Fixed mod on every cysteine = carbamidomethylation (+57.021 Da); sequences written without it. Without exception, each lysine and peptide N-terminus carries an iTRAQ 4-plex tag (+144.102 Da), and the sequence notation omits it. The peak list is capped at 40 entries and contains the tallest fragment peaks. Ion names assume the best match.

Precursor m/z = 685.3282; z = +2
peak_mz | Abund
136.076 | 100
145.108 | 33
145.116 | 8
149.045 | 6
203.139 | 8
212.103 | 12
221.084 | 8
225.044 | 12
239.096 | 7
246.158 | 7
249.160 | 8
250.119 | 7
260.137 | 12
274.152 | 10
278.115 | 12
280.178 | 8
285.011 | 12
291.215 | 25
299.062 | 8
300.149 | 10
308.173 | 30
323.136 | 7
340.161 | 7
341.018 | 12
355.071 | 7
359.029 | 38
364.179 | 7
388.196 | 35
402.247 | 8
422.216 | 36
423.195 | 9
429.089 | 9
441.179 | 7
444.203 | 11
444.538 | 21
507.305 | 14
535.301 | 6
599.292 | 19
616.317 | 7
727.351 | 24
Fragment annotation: y2 at 203.139; b1 at 274.152; b2 at 388.196; b4 at 599.292; b5 at 727.351; a1 at 246.158; int PNQ at 340.161; int YNY at 441.179; imm(Y) at 136.076
Shortlist:
1. ENPNQYNYIA (0.99)
Mods: only the fixed ones
Theoretical neutral mass: 1368.6432 Da
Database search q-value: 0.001
Source protein: Cullin-4B (CUL4B, Q13620)
Protein positions: 904-913
Taxon: Homo sapiens
Precursor neutral mass: 1368.642 Da
Residues whose order the peaks leave open: P3-N4, Y6-Y8, I9-A10

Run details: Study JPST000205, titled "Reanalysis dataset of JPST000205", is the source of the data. organism=Homo sapiens. Experimental condition: strain: HCT116; material: cells; health: colorectal cancer; itraq mix: metastatic clone (116, 117) vs non-metastatic parent clone (114, 115). Proteins were digested with trypsin. Recorded on LTQ Orbitrap Velos.